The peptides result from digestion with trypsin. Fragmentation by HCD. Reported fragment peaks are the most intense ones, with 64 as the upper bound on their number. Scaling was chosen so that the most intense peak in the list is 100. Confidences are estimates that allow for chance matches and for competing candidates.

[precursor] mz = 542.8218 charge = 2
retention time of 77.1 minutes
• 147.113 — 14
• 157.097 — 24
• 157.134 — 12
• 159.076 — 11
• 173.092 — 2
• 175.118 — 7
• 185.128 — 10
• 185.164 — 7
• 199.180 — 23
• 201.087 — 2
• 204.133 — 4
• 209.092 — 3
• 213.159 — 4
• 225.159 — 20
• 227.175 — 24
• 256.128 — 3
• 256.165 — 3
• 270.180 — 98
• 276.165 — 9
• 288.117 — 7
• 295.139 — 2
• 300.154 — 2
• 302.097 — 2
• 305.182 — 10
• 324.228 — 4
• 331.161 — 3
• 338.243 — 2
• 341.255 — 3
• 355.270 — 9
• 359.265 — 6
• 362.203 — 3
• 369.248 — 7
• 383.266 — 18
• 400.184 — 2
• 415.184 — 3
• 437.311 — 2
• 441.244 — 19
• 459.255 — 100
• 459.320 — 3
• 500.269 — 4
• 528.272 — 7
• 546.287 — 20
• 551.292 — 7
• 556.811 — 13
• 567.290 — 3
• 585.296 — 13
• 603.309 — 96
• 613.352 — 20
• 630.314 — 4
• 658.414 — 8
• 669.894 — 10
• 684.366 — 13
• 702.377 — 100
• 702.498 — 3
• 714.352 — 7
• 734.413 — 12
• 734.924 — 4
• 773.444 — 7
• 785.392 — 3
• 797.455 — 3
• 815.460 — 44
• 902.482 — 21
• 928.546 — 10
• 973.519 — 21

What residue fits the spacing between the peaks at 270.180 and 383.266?
The observed gap, 113.086, agrees with the residue mass of leucine or isoleucine (L/I), 113.084.

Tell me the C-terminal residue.
K, lysine.

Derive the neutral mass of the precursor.
By the relation M = (m/z − 1.00728) × 2, M is 1083.629 Da.

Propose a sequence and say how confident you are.
GVLLVGSPGTGK, 99%

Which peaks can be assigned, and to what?
y1	147.11
b2	157.10
int. GT	159.08
int. VL-CO	185.16
int. LL-CO	199.18
y2	204.13
int. VL	213.16
int. LL	227.18
int. PGT	256.13
b3	270.18
y3	305.18
a4	355.27
y4	362.20
b4	383.27
y5-H2O	441.24
y5	459.26
y6-H2O	528.27
y6	546.29
y7-H2O	585.30
y7	603.31
y8-H2O	684.37
y8	702.38
y9-H2O	797.46
y9	815.46
y10	928.55
Apparently also in the isolation window: IAEDGEILVK (2+, m/z 543.81): b2 185.13, y3 359.27, y6 658.41, y7 773.44, y8 902.48, y9 973.52